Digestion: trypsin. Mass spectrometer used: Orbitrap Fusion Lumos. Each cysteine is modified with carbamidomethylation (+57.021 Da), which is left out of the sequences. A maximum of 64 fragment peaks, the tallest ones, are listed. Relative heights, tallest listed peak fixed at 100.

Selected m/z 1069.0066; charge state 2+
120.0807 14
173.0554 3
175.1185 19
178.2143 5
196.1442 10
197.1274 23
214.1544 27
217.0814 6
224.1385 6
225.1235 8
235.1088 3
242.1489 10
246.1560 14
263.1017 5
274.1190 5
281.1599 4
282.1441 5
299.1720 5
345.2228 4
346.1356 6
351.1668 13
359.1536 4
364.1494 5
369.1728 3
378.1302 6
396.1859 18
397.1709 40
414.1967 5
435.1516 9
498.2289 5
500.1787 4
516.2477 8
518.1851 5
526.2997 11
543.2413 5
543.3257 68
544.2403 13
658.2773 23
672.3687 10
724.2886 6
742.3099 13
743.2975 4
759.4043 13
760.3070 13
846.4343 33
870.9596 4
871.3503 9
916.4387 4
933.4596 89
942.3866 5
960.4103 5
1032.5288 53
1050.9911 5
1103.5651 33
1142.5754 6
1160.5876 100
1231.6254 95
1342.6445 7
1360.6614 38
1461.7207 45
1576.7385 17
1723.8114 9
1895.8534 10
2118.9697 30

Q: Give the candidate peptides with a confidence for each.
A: QLGDFDTEAGAVSSSEPTVAR
Probability: 99%
Not ruled out: none

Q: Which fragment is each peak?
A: 1160.5876: y12, 1231.6254: y13, 933.4596: y9, 543.3257: y5, 1032.5288: y10, 1461.7207: y15, 397.1709: b4-NH3, 1360.6614: y14, 1103.5651: y11, 846.4343: y8, 214.1544: a2, 658.2773: b6-H2O, 175.1185: y1, 396.1859: b4-H2O, 1576.7385: y16, 120.0807: immonium F, 246.1560: y2, 544.2403: b5-NH3, 759.4043: y7, 760.3070: b7-NH3, 526.2997: y5-NH3, 242.1489: b2, 672.3687: y6, 1895.8534: y19, 435.1516: int. GDFD, 1723.8114: y17, 225.1235: b2-NH3, 1342.6445: y14-H2O, 224.1385: b2-H2O, 1142.5754: y12-H2O, 378.1302: int. DFD, 217.0814: int. DT, 263.1017: int. DF, 299.1720: b3, 364.1494: int. FDT, 414.1967: b4, 282.1441: b3-NH3, 916.4387: y9-NH3, 359.1536: int. TEAG, 281.1599: b3-H2O, 345.2228: y3, 173.0554: int. GD, 235.1088: int. DF-CO

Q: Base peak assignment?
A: The peak at m/z 1160.5876 is y12: the last 12 residues (GAVSSSEPTVAR), charge 1+.

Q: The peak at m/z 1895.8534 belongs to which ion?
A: The peak at m/z 1895.8534 is assigned to y19, which represents the last 19 residues (GDFDTEAGAVSSSEPTVAR), charge 1+.

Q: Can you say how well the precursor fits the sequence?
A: +0.7 ppm, based on a calculated m/z of 1069.0058.

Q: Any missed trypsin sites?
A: Missed cleavages: none.